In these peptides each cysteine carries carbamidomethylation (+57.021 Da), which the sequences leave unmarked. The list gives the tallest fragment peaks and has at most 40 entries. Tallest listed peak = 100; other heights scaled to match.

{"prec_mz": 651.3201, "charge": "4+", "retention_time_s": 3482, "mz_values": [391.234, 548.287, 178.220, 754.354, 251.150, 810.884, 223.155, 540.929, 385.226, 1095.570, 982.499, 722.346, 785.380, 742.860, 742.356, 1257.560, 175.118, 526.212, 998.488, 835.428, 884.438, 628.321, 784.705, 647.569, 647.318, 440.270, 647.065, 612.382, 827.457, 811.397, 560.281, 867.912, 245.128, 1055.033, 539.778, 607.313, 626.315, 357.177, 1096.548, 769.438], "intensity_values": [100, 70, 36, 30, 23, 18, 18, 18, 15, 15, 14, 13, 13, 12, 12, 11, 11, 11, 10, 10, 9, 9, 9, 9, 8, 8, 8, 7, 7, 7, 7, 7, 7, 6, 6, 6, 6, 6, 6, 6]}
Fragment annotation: y1 at 175.118, a2 at 223.155, b2 at 251.150, internal-LNE at 357.177, y5(2+) at 385.226, y3 at 440.270, y8-NH3(2+) at 539.778, y12(3+) at 540.929, y8(2+) at 548.287, b9(2+) at 560.281, b5 at 607.313, precursor-NH3(4+) at 647.065, precursor-NH3(4+) M+1 at 647.318, precursor-NH3(4+) M+2 at 647.569, b6 at 722.346, y11(2+) at 742.356, y11(2+) M+1 at 742.860, b12(2+) at 754.354, y5 at 769.438, y18(3+) at 784.705, y12(2+) at 810.884, b7 at 835.428, y13(2+) at 884.438, b8 at 982.499, y15(2+) at 998.488, y16(2+) at 1055.033, y8 at 1095.570
Rank 1: HLNEIDLFHCIDPNDSK[GG]HKR (confidence 95%)
Elemental formula: C111H172N36O35S; Calculated mass: 2601.2507 Da; Precursor mass error: +0.2 ppm; Share of listed intensity explained: 62%; Backbone bonds with an ion: 11 of 19; Neutral mass: 2601.251 Da; Order not fixed by the main ion series: H1-L2, N3-E4, C10-D12, P13-D15, S16-K17, H18-K19

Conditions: Sample origin: Homo sapiens. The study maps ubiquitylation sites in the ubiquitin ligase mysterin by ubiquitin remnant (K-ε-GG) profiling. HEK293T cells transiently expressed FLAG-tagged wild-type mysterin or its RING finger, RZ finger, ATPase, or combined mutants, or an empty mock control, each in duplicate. Sample conditions: strain: HEK293T; material: cells; genotype: mysterin RING finger and ATPase mutant (H4014N/K2426A/K2775A) overexpression; extract: K-ε-GG ubiquitin remnant peptide enrichment. The digesting enzyme was trypsin. Instrument used: Orbitrap Fusion Lumos. Fragmentation used: HCD.